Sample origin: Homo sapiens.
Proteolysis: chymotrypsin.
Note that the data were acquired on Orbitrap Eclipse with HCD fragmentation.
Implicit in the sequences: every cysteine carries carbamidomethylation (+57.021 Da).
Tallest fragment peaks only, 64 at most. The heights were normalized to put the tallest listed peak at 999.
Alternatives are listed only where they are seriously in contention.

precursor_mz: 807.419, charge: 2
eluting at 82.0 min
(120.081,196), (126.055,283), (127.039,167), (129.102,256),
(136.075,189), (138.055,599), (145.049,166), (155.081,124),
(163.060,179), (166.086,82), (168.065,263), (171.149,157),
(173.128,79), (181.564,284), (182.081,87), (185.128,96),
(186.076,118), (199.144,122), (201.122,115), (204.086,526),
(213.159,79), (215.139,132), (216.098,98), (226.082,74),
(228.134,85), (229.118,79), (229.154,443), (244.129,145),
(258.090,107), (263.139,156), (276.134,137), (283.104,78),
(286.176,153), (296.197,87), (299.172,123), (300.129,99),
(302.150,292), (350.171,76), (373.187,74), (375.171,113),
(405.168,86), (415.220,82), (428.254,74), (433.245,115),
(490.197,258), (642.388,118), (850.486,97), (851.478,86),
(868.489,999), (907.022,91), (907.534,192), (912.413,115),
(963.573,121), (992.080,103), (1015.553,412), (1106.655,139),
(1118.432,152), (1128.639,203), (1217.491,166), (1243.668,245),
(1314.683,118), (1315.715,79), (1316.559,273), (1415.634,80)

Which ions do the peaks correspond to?
* 215.139 = y2
* 642.388 = y6
* 868.489 = y8
* 1015.553 = y9
* 1128.639 = y10
* 1243.668 = y11
* 1314.683 = y12
* 300.129 = b3
* 850.486 = y8-H2O
* 283.104 = b3-NH3
* 120.081 = imm F

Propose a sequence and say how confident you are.
- GNQADLFPEGTIRPV (high)